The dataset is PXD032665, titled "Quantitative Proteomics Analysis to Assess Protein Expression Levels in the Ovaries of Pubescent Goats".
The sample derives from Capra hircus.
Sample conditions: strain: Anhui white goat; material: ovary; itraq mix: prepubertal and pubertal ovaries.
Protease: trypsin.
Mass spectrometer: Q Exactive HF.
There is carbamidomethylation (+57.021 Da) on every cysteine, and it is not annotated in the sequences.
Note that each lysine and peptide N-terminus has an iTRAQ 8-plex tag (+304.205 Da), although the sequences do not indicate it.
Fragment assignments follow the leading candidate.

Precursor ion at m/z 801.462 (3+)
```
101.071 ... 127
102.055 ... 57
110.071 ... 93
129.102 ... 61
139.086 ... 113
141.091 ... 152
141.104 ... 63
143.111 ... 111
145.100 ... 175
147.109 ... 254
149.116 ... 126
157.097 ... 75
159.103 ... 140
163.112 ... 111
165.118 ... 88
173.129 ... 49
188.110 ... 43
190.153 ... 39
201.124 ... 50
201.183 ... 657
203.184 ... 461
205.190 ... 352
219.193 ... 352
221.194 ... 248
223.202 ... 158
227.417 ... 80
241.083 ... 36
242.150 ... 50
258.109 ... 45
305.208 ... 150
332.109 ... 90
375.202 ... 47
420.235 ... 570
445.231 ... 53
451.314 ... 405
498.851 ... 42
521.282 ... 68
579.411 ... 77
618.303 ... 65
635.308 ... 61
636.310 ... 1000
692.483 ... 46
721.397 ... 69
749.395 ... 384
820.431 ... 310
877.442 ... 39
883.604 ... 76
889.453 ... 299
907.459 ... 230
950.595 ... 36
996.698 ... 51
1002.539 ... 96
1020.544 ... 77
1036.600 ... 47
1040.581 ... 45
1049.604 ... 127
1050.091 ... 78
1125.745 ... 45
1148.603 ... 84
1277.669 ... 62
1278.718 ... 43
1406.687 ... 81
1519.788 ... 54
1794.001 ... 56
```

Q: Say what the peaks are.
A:
451.314	y1
883.604	y2
996.698	y3
498.851	y3²⁺
1125.745	y4
420.235	b1
521.282	b2
636.310	b3
749.395	b4
820.431	b5
907.459	b6
1020.544	b7
1148.603	b8
1406.687	b10
1519.788	b11
618.303	b3-H2O
889.453	b6-H2O
1002.539	b7-H2O
721.397	a4
173.129	internal SL-CO
201.124	internal SL
242.150	internal LQ
258.109	internal QE
101.071	immonium Q
102.055	immonium E
305.208	tag ion

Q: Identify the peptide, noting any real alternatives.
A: DTDIASLQEELKK (0.99)

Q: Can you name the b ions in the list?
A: b1, b2, b3, b4, b5, b6, b7, b8, b10 and b11.

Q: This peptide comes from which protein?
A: Sarcolemmal membrane-associated protein (SLMAP, A0A452E036), residues 616 to 628 (not unique: other genes encoding it, 1).

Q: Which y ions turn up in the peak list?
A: y1, y2, y3 and y4.

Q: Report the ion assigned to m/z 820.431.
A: Ion: b5. m/z: 820.431. Corresponds to the first 5 residues (DTDIA), charge 1+.